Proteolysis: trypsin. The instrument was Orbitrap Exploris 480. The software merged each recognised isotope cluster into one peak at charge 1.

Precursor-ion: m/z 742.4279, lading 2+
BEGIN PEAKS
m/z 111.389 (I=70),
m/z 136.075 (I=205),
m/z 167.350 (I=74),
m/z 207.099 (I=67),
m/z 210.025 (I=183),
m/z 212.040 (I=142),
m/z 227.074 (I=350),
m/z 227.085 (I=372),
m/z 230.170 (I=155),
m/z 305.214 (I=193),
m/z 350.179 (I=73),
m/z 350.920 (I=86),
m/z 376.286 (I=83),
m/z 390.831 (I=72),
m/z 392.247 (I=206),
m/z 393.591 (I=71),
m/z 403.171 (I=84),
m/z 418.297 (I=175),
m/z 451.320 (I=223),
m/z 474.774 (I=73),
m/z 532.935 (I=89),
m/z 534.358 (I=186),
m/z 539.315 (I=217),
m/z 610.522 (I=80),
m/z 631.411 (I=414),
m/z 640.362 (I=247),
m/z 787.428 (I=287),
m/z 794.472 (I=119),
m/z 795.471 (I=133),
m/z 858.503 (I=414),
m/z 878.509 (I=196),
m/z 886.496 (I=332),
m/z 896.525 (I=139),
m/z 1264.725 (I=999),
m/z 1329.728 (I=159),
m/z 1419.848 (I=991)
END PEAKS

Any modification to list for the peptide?
Yes. Mods: a TMTpro tag on the N-terminus, oxidation on M6 and a TMTpro tag on K7.

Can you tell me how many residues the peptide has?
7 amino acid residues.

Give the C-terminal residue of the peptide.
It is lysine (K).

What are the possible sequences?
(+304.21)-SFTFVM(+15.99)K(+304.21) (prob. 99%)

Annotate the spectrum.
451.320 y1, 392.247 b1, 539.315 b2, 640.362 b3, 787.428 b4, 886.496 b5, 534.358 y2-CH4SO, 858.503 a5, 305.214 tag ion